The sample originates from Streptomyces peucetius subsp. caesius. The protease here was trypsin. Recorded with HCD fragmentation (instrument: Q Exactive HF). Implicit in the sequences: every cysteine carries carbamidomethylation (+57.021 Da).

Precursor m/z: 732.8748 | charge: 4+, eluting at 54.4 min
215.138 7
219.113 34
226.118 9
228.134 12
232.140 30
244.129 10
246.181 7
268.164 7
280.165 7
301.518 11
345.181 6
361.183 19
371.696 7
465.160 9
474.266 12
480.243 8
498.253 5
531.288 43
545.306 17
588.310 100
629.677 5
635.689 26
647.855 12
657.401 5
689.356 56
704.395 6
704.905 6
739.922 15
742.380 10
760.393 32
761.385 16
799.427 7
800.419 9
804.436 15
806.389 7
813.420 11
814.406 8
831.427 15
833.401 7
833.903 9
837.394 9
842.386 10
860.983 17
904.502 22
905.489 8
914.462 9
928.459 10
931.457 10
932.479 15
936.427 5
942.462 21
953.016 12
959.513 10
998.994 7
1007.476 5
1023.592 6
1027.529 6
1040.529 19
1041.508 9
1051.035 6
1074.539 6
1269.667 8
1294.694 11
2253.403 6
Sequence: AFFDSDKPVAQICHGPLLTAATGGLEGR
Confidence: 90%
Elemental formula: C129H202N36O40S
Calculated monoisotopic mass: 2927.4600 Da
Error: +3.5 ppm
Measured neutral mass: 2927.470 Da
Marked peaks:
215.138	int. LT
219.113	b2
228.134	int. GGL
232.140	y2
244.129	int. DK
268.164	int. PVA
345.181	y7++
361.183	y3
371.696	y8-H2O++
465.160	int. FDSD
474.266	y4
531.288	y5
588.310	y6
647.855	y14-H2O++
689.356	y7
742.380	y8-H2O
760.393	y8
813.420	y9-H2O
814.406	y9-NH3
831.427	y9
837.394	b15++
914.462	y10-H2O
932.479	y10
942.462	b17++
998.994	b18++
1007.476	b9
1051.035	y21-NH3++